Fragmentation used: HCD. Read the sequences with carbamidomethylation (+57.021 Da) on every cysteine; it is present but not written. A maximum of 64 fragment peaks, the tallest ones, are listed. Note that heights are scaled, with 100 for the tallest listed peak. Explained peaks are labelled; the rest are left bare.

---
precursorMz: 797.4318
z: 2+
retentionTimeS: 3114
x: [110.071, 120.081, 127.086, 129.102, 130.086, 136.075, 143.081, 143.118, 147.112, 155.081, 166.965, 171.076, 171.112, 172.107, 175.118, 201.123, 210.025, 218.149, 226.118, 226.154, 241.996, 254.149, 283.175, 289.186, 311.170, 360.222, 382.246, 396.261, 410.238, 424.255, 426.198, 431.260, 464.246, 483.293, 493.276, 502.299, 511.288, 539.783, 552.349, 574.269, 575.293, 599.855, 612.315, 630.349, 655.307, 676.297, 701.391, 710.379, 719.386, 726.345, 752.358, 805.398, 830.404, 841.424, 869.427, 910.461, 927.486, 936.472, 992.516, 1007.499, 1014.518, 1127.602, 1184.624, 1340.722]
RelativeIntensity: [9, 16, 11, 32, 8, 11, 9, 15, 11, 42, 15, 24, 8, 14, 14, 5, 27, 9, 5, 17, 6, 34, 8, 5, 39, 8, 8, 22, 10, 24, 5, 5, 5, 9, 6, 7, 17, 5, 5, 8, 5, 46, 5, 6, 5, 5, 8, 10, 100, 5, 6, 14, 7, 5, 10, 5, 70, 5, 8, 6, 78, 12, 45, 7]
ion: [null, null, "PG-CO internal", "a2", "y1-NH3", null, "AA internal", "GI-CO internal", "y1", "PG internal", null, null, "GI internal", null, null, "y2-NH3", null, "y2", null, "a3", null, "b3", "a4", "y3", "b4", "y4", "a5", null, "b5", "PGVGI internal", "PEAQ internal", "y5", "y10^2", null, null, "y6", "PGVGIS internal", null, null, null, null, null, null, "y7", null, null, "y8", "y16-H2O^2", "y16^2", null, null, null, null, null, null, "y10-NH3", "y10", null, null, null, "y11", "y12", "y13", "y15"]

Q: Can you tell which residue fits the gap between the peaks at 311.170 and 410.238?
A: With a residue mass of 99.068, valine (V) matches the gap of 99.068.

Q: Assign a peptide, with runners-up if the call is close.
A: GVPGVGISPEAQAAAAAK (very high)

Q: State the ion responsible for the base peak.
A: It is y16^2 at m/z 719.386: the last 16 residues (PGVGISPEAQAAAAAK), charge 2+.

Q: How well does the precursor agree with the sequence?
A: The mass error is -2.0 ppm, as the calculated m/z is 797.4334.

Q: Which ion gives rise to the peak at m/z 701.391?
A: m/z 701.391 corresponds to y8, i.e. the last 8 residues (AQAAAAAK), charge 1+.

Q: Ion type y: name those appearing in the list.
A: y1, y2, y3, y4, y5, y6, y7, y8, y10, y11, y12, y13, y15 and y16.